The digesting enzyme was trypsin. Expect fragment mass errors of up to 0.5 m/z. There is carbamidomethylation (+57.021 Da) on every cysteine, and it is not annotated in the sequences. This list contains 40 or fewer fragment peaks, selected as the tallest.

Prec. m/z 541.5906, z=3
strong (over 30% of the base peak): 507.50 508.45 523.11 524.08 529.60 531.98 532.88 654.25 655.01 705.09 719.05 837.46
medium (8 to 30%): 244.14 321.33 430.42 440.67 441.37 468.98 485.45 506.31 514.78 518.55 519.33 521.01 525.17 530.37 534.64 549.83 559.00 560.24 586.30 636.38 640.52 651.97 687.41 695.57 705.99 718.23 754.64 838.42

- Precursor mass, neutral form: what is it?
  Take the m/z, subtract 1.00728, multiply what remains by 3, and you get 1621.750 Da.

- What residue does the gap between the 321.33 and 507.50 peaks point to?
  The residue matching the gap of 186.17 is tryptophan (W), residue mass 186.08.

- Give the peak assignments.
  321.33 is y3; 507.50 is y4; 636.38 is y5; 440.67 is y7++; 468.98 is y8++; 519.33 is y9++; 586.30 is b5; 687.41 is b6; 430.42 is b8++; 559.00 is b10++; 651.97 is b11++; 695.57 is b12++; 485.45 is b9-H2O++; 549.83 is b10-H2O++

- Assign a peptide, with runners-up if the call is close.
  VRQAMTGDQEWSSK 99%

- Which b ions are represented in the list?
  b5, b6, b8, b10, b11 and b12.